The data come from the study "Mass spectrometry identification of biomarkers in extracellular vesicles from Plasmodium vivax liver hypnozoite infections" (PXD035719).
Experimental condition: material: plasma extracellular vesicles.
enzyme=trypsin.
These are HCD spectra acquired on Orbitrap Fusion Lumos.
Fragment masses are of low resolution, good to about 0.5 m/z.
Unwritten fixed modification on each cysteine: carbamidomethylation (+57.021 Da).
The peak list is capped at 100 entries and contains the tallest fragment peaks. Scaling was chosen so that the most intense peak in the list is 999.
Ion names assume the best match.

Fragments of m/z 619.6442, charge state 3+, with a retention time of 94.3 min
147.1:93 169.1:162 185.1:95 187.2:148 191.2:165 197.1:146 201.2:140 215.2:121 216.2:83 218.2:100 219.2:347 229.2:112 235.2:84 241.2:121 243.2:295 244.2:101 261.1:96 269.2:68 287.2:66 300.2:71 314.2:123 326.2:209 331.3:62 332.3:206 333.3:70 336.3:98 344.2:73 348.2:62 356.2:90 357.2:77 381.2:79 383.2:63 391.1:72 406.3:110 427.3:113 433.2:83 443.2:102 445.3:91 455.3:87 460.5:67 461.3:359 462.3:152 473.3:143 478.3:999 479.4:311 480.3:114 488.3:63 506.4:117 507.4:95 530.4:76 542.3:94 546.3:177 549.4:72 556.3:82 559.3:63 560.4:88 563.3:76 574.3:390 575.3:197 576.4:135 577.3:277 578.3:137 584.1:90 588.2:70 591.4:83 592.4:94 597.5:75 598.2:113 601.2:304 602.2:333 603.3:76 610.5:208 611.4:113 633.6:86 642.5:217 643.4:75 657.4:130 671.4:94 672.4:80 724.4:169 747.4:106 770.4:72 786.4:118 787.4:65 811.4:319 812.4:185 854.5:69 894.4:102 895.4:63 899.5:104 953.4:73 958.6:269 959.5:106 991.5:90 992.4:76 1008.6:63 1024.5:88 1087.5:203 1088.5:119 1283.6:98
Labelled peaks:
mz,ion
147.1,y1 +K
218.2,y2 +A
381.2,y3 +M(diox)
478.3,y4 +P
577.3,y5 +V
724.4,y6 +M(ox)
811.4,y7 +S
406.3,y7++
958.6,y8 +F
1087.5,y9 +E
1283.6,y11 +PV
642.5,y11++
219.2,b2 +FA
332.3,b3 +L
461.3,b4 +E
574.3,b5 +I
671.4,b6 +P
770.4,b7 +V
899.5,b8 +E
559.3,y5-H2O
314.2,b3-H2O
556.3,b5-H2O
191.2,a2 or y3++
201.2,b2-H2O or y2-NH3
462.3,b4 isotope
479.4,y4 isotope
575.3,b5 isotope
578.3,y5 isotope
812.4,y7 isotope
959.5,y8 isotope
1088.5,y9 isotope
Assignment: FALEIPVEFSM(ox)VPM(diox)AK
How sure: 90%
Chemical formula: C85H133N17O25S2; Monoisotopic mass: 1855.9100 Da; Matched intensity: 46%; Bonds covered: 14 of 15; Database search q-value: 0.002; Observed mass: 1855.911 Da